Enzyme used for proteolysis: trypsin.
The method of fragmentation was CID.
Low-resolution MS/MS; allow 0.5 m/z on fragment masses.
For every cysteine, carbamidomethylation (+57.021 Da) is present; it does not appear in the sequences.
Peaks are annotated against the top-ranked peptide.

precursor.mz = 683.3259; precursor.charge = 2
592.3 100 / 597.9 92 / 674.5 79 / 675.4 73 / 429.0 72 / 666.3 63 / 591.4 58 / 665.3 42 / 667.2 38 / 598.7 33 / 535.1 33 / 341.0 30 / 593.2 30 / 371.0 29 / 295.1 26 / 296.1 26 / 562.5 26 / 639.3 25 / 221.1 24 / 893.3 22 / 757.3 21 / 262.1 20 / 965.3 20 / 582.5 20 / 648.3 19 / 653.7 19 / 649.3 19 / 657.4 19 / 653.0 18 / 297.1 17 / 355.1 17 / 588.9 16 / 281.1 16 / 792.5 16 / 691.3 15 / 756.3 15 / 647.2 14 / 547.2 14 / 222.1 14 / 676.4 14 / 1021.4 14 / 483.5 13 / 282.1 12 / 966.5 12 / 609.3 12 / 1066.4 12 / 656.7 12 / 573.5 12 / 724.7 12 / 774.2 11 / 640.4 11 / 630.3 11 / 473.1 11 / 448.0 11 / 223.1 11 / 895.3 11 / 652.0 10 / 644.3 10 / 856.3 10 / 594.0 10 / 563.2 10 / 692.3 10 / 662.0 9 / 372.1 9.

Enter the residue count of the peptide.
13 amino acid residues.

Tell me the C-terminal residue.
That is arginine (R).

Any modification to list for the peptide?
No, none.

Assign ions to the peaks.
262.1 y(2) +SR; 448.0 y(4) +AD; 535.1 y(5) +S; 592.3 y(6) +G; 691.3 y(7) +V; 792.5 y(8) +T; 893.3 y(9) +T; 1021.4 y(10) +Q; 591.4 y(11)^2 +C; 473.1 b(4); 774.2 b(7) +TTV; 756.3 b(7)-18; 757.3 b(7)-17; 674.5 precursor-18^2; 593.2 y(6) isotope

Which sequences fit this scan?
LACQTTVGSADSR
Confidence in the match: almost certain, 99%

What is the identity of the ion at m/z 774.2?
The ion at m/z 774.2 is b(7), corresponding to the first 7 residues (LACQTTV), charge 1+.

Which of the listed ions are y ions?
y2, y4, y5, y6, y7, y8, y9, y10 and y11.